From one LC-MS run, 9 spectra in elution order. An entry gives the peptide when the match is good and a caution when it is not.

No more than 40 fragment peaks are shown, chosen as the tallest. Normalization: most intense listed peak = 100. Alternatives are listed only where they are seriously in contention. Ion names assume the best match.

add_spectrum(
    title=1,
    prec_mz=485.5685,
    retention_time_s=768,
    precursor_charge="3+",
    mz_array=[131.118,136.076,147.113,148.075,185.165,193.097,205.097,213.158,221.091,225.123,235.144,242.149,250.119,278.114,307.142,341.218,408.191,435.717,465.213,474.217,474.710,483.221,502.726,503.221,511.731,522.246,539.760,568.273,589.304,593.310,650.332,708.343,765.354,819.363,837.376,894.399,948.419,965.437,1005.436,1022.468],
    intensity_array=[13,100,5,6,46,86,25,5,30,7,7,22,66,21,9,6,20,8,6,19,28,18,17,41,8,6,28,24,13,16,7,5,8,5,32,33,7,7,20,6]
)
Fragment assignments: 136.076 Y immonium, 147.113 y_1, 185.165 int. VL-CO, 213.158 int. VL, 242.149 int. LQ, 250.119 a_2, 278.114 b_2, 307.142 y_2, 341.218 int. VLQ, 408.191 y_3, 474.217 y_8-H2O++, 474.710 y_8-NH3++, 483.221 y_8++, 539.760 y_9++, 589.304 y_10++, 593.310 y_5, 708.343 y_6, 819.363 y_7-H2O, 837.376 y_7, 948.419 y_8-NH3, 965.437 y_8
Interpretation: (cam)-GYVLQEDGKTC(cam)K
Estimated confidence: 65%
Alternatives: GYVLQEDGK(cam)TC(cam)K (5%)
The peaks do not settle the modification site.

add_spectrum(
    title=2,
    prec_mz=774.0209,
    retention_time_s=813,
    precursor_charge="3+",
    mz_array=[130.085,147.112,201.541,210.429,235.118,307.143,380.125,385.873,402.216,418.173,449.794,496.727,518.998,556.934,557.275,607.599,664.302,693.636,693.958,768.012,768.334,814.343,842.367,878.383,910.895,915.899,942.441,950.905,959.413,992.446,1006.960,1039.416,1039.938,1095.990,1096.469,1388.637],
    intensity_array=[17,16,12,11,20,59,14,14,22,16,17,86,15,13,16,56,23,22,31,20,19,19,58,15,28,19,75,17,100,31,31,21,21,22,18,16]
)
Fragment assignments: 130.085 y_1-NH3, 147.112 y_1, 235.118 int. PH, 307.143 y_2, 402.216 b_3, 418.173 y_3-H2O, 496.727 y_8++, 664.302 y_5, 768.012 precursor-NH3+++, 842.367 y_15++, 910.895 y_16++, 942.441 b_17++, 950.905 y_17-NH3++, 959.413 y_17++, 992.446 y_8, 1006.960 b_18++, 1095.990 y_19++
Interpretation: KIC(cam)PHGPGYTTDGRDIDEC(cam)K selected as M+1
Estimated confidence: 90%
PTMs: carbamidomethylation on C3 and carbamidomethylation on C19
Calculated mass: 2318.0420 Da

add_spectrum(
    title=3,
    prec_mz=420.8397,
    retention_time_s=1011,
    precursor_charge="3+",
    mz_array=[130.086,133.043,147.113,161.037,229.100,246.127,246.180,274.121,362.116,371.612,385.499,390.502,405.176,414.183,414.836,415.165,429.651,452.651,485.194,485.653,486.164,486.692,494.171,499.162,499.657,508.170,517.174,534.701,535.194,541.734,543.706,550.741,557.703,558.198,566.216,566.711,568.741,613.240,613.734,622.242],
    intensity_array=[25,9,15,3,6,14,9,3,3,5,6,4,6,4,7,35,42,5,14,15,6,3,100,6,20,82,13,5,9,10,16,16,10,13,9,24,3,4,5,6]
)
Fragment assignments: 130.086 y_1-NH3, 133.043 a_1, 147.113 y_1, 246.127 a_2, 246.180 y_2, 274.121 b_2, 405.176 y_7-H2O++, 414.183 y_7++, 414.836 precursor-H2O+++, 415.165 precursor-NH3+++, 485.194 y_8-H2O++, 541.734 y_9-H2O++, 550.741 y_9++
Interpretation: C(cam)IC(cam)PPGYEVK with a calcium ion in place of two protons (+37.947 Da) (unlocalised)
Estimated confidence: 90%

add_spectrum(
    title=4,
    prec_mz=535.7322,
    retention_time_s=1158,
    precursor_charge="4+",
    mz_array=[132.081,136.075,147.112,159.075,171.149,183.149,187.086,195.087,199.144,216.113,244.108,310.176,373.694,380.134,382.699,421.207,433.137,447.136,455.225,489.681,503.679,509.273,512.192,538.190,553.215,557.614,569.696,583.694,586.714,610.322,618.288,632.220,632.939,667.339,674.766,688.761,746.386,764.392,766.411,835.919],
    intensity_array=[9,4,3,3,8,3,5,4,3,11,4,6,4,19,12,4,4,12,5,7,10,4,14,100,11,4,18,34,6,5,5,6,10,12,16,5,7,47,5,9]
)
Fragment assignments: 136.075 Y immonium, 147.112 y_1, 159.075 int. GT, 195.087 int. GH, 216.113 a_2, 244.108 b_2, 310.176 y_2, 373.694 y_7-H2O++, 382.699 y_7++, 421.207 y_3-NH3, 447.136 b_7++, 455.225 int. PGTAQ, 503.679 b_8++, 509.273 y_4, 583.694 b_9++, 610.322 y_5, 618.288 int. PGTAQY, 632.220 b_10++, 632.939 y_16+++, 667.339 y_6, 688.761 b_11++, 746.386 y_7-H2O, 764.392 y_7
Interpretation: GWGHQC(cam)ELC(cam)PLPGTAQYK plus a calcium ion in place of two protons (+37.947 Da), site not determined
Estimated confidence: 90%

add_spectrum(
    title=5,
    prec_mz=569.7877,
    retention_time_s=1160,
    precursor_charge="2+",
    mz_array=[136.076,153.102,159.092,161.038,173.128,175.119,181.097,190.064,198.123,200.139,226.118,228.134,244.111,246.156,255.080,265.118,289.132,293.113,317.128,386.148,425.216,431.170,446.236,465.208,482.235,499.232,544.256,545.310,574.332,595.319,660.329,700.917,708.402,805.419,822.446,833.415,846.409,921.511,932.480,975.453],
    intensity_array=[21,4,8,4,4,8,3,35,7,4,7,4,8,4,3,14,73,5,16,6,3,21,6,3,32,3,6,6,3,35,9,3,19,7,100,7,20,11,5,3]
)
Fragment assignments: 136.076 Y immonium, 175.119 y_1, 190.064 a_1, 200.139 int. NI-CO, 228.134 int. NI, 289.132 a_2, 317.128 b_2, 425.216 y_3, 431.170 b_3, 465.208 y_4-NH3, 482.235 y_4, 544.256 b_4, 595.319 y_5, 708.402 y_6, 805.419 y_7-NH3, 822.446 y_7, 921.511 y_8
Interpretation: (cam)-C(cam)VNIIGSYR
Estimated confidence: 75%

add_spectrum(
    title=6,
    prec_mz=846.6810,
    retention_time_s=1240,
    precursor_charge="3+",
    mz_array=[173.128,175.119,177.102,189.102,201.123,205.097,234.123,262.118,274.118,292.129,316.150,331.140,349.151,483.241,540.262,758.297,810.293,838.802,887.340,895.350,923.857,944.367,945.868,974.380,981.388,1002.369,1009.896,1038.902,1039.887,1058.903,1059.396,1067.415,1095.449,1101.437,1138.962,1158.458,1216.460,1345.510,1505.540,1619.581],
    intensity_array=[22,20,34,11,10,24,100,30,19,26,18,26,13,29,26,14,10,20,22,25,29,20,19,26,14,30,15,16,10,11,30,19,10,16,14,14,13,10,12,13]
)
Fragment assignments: -
Interpretation: no confident match

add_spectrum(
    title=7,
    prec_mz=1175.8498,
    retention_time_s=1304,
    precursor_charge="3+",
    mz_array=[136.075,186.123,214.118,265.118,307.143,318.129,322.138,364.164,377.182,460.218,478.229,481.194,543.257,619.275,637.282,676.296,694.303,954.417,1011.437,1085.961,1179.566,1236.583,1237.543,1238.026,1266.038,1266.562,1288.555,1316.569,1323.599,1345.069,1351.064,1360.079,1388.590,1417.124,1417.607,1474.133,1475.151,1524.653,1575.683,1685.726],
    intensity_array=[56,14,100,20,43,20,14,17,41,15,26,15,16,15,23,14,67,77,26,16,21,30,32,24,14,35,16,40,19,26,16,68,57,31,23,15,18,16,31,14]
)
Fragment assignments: -
Interpretation: no confident match

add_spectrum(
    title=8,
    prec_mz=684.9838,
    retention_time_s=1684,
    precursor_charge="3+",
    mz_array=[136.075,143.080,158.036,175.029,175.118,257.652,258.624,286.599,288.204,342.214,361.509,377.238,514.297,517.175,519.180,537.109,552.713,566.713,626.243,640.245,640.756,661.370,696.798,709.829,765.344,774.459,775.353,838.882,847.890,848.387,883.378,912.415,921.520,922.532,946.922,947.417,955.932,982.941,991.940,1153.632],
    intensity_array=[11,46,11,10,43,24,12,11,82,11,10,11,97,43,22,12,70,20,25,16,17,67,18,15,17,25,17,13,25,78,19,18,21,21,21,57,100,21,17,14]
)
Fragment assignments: 143.080 b_2, 175.118 y_1, 257.652 y_4++, 288.204 y_2, 514.297 y_4, 661.370 y_5, 709.829 y_12++, 765.344 y_13-H2O++, 774.459 y_6, 838.882 y_14-H2O++, 847.890 y_14++, 912.415 y_15++, 921.520 y_7, 946.922 y_16-H2O++, 947.417 y_16-NH3++, 955.932 y_16++, 982.941 y_17-NH3++
Interpretation: AASEFESSEGVFLFPELR and a potassium ion in place of a proton (+37.956 Da), position not fixed by the fragments
Estimated confidence: 90%

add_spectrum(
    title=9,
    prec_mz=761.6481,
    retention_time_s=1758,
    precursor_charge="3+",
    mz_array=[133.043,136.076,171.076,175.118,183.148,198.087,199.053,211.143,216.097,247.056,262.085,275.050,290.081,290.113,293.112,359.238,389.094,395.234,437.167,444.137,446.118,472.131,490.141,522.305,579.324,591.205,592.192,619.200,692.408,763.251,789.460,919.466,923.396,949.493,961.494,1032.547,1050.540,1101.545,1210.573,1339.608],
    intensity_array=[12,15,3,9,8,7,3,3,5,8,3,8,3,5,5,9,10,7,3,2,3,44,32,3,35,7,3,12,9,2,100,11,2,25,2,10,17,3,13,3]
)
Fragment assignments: 133.043 C(cam) immonium, 136.076 Y immonium, 175.118 y_1, 183.148 int. PI-CO, 198.087 int. NT-H2O, 211.143 int. PI, 216.097 int. NT, 247.056 a_2, 262.085 int. C(cam)T, 275.050 b_2, 290.081 int. EC(cam), 293.112 int. YE, 359.238 y_3, 389.094 b_3, 395.234 y_7++, 437.167 int. GSYE, 472.131 b_4-H2O, 490.141 b_4, 522.305 y_4, 579.324 y_5, 619.200 b_5-H2O, 692.408 y_6, 763.251 b_7-H2O, 789.460 y_7, 949.493 y_8, 1050.540 y_9, 1210.573 y_10, 1339.608 y_11
Interpretation: C(pyrocam)MNTFGSYEC(cam)TC(cam)PIGYALR
Estimated confidence: 75%

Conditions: The sample is from Homo sapiens. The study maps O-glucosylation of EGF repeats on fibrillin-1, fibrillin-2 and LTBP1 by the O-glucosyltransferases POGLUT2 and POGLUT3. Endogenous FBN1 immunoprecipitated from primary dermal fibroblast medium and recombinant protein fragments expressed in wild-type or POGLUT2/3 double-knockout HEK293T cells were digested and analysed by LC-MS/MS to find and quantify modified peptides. Sample conditions: strain: HEK293T; material: recombinant protein purified from conditioned medium; genotype: wild type; protein: FBN2 C-terminal fragment. Proteolytic enzyme: trypsin. Instrument and fragmentation method: Q Exactive, HCD.